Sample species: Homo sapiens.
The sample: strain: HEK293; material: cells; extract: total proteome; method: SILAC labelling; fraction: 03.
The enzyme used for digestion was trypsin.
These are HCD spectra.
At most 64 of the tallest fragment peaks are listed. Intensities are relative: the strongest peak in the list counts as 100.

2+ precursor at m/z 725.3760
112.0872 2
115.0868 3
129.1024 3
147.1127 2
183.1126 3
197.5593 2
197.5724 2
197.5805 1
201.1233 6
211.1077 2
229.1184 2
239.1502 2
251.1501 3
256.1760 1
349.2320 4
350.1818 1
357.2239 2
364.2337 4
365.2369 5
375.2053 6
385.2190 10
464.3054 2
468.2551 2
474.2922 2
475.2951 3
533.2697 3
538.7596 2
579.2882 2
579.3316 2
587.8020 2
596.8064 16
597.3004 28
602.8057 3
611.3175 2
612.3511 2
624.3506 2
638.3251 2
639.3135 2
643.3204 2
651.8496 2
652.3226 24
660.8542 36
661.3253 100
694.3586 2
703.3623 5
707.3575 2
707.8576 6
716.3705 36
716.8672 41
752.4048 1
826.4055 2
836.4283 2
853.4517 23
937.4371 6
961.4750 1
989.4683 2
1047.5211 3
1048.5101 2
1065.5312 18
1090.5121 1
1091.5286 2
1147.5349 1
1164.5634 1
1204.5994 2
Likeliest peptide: EVRPDTQYTGRK (99%)
Bonds covered: 10 of 11
Explained peaks: 112.0872 imm. R-17; 129.1024 y1-18; 147.1127 y1; 201.1233 a2; 211.1077 b2-18; 229.1184 b2; 256.1760 internal VR; 357.2239 a3; 385.2190 b3; 468.2551 internal VRPD; 533.2697 y9^2; 579.2882 b5-18; 597.3004 b5; 602.8057 y10-17^2; 611.3175 y10^2; 624.3506 y5; 643.3204 b11-18^2; 651.8496 y11-18^2; 652.3226 b11^2; 660.8542 y11^2; 716.3705 p-18^2; 716.8672 p-17^2; 752.4048 y6; 826.4055 b7; 836.4283 y7-17; 853.4517 y7; 961.4750 a8; 989.4683 b8; 1047.5211 y9-18; 1048.5101 y9-17; 1065.5312 y9; 1090.5121 b9; 1147.5349 b10; 1204.5994 y10-17